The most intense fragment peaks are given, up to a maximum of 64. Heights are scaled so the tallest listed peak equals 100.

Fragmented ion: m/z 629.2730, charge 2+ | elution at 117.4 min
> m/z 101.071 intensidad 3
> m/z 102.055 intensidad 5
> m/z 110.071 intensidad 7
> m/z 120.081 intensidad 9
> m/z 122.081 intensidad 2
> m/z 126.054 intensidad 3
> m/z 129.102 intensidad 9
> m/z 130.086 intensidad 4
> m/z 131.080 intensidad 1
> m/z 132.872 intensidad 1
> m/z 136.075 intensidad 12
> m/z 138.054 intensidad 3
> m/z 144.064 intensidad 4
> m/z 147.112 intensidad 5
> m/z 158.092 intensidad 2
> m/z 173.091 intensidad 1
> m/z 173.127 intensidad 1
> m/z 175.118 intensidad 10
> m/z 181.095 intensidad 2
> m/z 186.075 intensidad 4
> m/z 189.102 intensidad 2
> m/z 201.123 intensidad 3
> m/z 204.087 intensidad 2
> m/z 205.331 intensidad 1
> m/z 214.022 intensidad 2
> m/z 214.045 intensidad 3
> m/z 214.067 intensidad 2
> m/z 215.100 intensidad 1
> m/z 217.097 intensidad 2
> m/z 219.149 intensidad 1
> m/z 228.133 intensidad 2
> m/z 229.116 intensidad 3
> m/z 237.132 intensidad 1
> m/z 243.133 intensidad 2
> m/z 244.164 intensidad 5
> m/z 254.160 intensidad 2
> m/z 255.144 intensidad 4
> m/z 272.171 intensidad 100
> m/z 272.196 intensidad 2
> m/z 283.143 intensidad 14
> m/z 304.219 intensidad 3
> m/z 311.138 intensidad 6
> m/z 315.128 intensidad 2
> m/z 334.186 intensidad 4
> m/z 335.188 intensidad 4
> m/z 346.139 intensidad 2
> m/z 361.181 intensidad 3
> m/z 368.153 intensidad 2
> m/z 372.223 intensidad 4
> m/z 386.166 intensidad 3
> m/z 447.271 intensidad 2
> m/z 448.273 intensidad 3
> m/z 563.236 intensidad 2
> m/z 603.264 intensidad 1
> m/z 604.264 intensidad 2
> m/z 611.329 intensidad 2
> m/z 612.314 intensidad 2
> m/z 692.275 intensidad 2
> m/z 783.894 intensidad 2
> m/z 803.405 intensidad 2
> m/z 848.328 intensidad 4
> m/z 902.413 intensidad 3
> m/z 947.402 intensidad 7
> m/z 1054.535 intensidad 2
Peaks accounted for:
| m/z | ion |
|---|---|
| 175.118 | y(1) +R |
| 361.181 | y(3) +GE |
| 604.264 | y(5) +QD |
| 848.328 | y(7) +ED |
| 947.402 | y(8) +V |
| 311.138 | b(2) +YF |
| 158.092 | y(1)-NH3 |
| 283.143 | a(2) |
| 101.071 | imm Q |
| 102.055 | imm E |
| 120.081 | imm F |
| 136.075 | imm Y |
Leading candidate: YFVEDQDGER
Certainty: likely, 75%

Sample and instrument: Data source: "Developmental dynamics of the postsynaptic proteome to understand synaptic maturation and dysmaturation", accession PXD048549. Organisms in this study: Callithrix jacchus and Mus musculus. Postsynaptic density purified by differential and sucrose gradient centrifugation; reduction, carboxymethylation, desalting, trypsin digestion; nano-LC C18 250 min gradient on Q Exactive HF-X, positive mode, top-10 data-dependent acquisition, label-free quantification. Conditions of this sample: health: normal; time: adult; extract: postsynaptic density fraction. The enzyme used for digestion was trypsin. Note that the data were acquired on Q Exactive HF-X with HCD fragmentation.